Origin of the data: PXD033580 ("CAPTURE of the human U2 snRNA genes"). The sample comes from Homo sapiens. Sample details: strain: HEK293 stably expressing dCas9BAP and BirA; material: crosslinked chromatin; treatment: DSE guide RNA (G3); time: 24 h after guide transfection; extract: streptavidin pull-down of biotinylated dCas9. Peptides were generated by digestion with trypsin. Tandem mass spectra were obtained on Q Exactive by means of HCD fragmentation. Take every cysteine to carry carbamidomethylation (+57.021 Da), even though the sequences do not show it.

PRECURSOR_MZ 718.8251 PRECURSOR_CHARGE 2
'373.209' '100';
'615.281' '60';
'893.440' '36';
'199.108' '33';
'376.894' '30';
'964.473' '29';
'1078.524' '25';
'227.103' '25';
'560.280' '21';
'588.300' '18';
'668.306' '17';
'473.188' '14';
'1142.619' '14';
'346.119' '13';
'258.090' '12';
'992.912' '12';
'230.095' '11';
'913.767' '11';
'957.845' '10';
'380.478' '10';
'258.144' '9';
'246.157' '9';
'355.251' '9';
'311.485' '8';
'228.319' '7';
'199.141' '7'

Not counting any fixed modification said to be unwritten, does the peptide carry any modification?
None to report.

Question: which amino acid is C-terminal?
That is lysine (K).

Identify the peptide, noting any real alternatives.
TPCNAGTFSQPEK
Confidence: probable, 90%

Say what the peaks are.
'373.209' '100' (y3);
'615.281' '60' (?);
'893.440' '36' (y8);
'199.108' '33' (b2);
'376.894' '30' (?);
'964.473' '29' (y9);
'1078.524' '25' (y10);
'227.103' '25' (internal-PE);
'560.280' '21' (?);
'588.300' '18' (y5);
'668.306' '17' (y12++);
'473.188' '14' (b4);
'1142.619' '14' (?);
'346.119' '13' (internal-CNA);
'258.090' '12' (internal-PC);
'992.912' '12' (?);
'230.095' '11' (internal-PC-CO);
'913.767' '11' (?);
'957.845' '10' (?);
'380.478' '10' (?);
'258.144' '9' (y2-H2O);
'246.157' '9' (?);
'355.251' '9' (?);
'311.485' '8' (?);
'228.319' '7' (?);
'199.141' '7' (?)

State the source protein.
Mitotic checkpoint protein BUB3 (BUB3, O43684), residues 127 to 139.

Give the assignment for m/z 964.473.
That's y9 at m/z 964.473, in other words the last 9 residues (AGTFSQPEK), charge 1+.

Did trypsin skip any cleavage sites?
Missed cleavages: none.